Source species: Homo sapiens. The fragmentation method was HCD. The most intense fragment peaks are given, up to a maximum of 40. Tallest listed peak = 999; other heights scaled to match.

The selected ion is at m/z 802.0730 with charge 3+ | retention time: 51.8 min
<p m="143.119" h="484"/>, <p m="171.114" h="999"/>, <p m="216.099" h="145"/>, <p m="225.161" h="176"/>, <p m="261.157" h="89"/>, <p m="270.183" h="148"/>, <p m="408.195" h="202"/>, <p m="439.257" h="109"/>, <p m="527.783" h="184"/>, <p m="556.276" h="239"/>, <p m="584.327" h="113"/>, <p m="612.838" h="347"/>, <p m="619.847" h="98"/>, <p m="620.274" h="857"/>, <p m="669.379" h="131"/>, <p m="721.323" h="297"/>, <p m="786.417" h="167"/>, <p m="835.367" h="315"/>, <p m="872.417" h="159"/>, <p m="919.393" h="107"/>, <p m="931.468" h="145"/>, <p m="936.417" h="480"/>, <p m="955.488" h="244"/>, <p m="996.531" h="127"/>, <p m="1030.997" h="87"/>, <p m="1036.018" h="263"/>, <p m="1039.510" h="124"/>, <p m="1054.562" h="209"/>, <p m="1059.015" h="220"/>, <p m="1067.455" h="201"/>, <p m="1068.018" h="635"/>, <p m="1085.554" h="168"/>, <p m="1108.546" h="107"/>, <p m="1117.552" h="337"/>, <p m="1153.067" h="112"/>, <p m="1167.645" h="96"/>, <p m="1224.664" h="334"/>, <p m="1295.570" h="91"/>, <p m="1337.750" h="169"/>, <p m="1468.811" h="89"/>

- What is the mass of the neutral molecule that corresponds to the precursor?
  2403.197 Da; that is (m/z − 1.00728) times 3.

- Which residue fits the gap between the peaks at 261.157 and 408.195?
  The gap is 147.038, which matches methionine (M) with oxidation, residue mass 147.035.

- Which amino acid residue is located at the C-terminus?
  Lysine (K)

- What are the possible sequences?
  VAVGSESRPLIDLMTNTPDM(+15.99)NK
Probability: 0.99

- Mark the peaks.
  a2+: 143.119
b2+: 171.114
internal-TN: 216.099
y2+: 261.157
b3+: 270.183
y3+: 408.195
internal-PLID: 439.257
y5-CH4SO+: 556.276
b12++: 612.838
y5+: 620.274
b13++: 669.379
y6+: 721.323
b8+: 786.417
y7+: 835.367
y8-CH4SO+: 872.417
y8-NH3+: 919.393
y16++: 931.468
y8+: 936.417
y18-NH3++: 1030.997
y19-CH4SO++: 1036.018
y18++: 1039.510
y19-H2O++: 1059.015
y9+: 1067.455
y19++: 1068.018
y20-CH4SO++: 1085.554
y20-H2O++: 1108.546
y20++: 1117.552
y21++: 1153.067
b12+: 1224.664
y11+: 1295.570
b13+: 1337.750

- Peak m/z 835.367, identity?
  At m/z 835.367: y7+, corresponding to the last 7 residues (NTPDMNK), charge 1+.

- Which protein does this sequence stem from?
  G2 and S phase-expressed protein 1 (GTSE1, Q9NYZ3), residues 680 to 701.

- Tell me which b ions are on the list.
  b2, b3, b8, b12 and b13.